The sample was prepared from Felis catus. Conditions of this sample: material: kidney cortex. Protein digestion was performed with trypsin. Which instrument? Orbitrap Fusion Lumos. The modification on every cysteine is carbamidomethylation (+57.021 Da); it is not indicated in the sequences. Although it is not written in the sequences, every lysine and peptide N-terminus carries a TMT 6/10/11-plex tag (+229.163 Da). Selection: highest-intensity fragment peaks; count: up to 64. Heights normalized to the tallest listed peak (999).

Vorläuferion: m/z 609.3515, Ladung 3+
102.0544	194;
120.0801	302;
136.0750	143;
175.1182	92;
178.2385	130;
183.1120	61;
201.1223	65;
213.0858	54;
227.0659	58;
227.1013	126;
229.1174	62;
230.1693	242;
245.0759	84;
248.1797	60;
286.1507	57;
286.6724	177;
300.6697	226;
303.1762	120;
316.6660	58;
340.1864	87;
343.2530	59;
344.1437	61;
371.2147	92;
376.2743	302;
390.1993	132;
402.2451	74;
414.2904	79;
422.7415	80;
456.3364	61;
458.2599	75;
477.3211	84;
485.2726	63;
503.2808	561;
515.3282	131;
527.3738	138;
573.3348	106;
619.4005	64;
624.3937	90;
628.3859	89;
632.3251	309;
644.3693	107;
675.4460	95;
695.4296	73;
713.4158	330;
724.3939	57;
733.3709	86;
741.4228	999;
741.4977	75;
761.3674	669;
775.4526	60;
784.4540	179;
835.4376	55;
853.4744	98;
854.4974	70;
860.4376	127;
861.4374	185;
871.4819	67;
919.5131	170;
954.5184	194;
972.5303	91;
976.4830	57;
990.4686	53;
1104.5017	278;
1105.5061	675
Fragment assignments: y6 741.42, b2 503.28, b4 713.42, intact tag 230.17, b7-H2O 954.52, imm. E 102.05, b5 784.45, y4 515.33, y2 303.18, y5 644.37, b6-H2O 853.47, y1 175.12, y6++ 371.21, b7 972.53, internal LPE 340.19, y3 402.25, b6 871.48, b2-H2O 485.27, y6-NH3 724.39, y2-NH3 286.15
Likeliest peptide: WSPIASTLPELVQR
Est. probability: 0.99
Other candidates: n/a
Modified residues: only the fixed ones; Elemental formula: C81[13C]4H137N20[15N]O23; Matched intensity: 39%; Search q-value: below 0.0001; From protein: Dynactin subunit 2 (DCTN2, A0ABI7YXV2); Location: 323-336; Organism: Felis catus; Observed mass: 1825.033 Da; Order not shown by the fragments: W1-S2, P3-I4